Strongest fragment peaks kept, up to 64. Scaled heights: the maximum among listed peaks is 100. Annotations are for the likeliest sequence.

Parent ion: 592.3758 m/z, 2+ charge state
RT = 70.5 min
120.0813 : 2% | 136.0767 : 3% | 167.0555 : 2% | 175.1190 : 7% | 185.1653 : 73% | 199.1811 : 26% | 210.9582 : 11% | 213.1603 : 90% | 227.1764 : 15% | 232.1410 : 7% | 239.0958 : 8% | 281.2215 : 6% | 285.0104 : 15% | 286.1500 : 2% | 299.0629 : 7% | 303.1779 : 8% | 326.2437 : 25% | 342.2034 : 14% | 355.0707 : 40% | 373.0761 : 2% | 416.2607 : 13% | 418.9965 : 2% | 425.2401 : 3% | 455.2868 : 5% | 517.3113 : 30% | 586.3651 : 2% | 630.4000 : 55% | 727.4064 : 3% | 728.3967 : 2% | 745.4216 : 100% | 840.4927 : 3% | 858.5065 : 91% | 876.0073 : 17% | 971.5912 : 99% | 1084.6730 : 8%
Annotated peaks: 175.12 is y1, 185.17 is a2, 199.18 is int(LL-28), 213.16 is b2, 227.18 is int(LL), 232.14 is y2, 286.15 is y3-17, 303.18 is y3, 326.24 is b3, 342.20 is int(LLD), 416.26 is y4, 455.29 is int(LLLD), 517.31 is y5, 630.40 is y6, 727.41 is y7-18, 728.40 is y7-17, 745.42 is y7, 840.49 is y8-18, 858.51 is y8, 971.59 is y9, 1084.67 is y10
First choice: VLLLDLTLAGR [0.99]
PTMs: none | Share of listed intensity explained: 85% | Cleavages seen: 10 of 10 | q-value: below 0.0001 | Source protein: Smp-30/Cgr1 family protein, hypothetical (BruAb1_2105, Q57AD2) | Location: 274-284 | Species: Brucella abortus | Measured neutral mass: 1182.737 Da

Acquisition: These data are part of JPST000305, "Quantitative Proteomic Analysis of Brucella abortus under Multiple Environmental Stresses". Source organism: Brucella abortus. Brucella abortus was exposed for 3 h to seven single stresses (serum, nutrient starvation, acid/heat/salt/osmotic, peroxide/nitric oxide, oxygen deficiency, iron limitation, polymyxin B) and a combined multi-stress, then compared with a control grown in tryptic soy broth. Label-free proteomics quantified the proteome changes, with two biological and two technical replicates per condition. The sample: strain: 104-M; material: cells. The proteins underwent trypsin digestion. Spectra were acquired on Q Exactive.